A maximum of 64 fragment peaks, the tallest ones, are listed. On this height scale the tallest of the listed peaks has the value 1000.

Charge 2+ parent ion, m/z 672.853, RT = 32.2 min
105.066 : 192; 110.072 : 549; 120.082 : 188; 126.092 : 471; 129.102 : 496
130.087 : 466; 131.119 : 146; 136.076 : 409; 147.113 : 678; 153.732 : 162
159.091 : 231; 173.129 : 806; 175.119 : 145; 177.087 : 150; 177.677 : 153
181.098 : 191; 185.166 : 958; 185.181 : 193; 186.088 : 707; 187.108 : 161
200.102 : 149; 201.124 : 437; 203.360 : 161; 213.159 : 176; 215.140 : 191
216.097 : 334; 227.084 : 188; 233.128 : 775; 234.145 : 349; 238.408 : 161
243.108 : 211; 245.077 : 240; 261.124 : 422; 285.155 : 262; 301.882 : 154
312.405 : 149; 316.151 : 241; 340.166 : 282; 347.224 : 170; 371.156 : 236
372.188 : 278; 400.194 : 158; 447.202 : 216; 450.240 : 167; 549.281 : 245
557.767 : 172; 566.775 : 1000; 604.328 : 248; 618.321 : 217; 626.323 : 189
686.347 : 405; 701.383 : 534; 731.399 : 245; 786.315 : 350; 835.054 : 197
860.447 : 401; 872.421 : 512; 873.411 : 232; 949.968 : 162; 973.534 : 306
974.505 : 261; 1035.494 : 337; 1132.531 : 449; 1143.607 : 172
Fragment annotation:
m/z 147.113: y1
m/z 234.145: y2
m/z 347.224: y3
m/z 549.281: y5
m/z 686.347: y6
m/z 872.421: y7
m/z 1035.494: y8
m/z 1132.531: y9
m/z 566.775: y9^2
m/z 213.159: b2
m/z 129.102: y1-H2O
m/z 130.087: y1-NH3
m/z 557.767: y9-H2O^2
m/z 185.166: a2
m/z 316.151: int SDI
m/z 447.202: int PYW
m/z 786.315: int PYWHSD
m/z 110.072: H immonium
m/z 136.076: Y immonium
m/z 159.091: W immonium
ID: VLPYWHSDISK
Reliability: confident
Molecular formula: C64H93N15O17 | Monoisotopic mass: 1343.6874 Da | Bonds covered: 8 of 10

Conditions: Digest: trypsin. Measured on Q Exactive HF (HCD).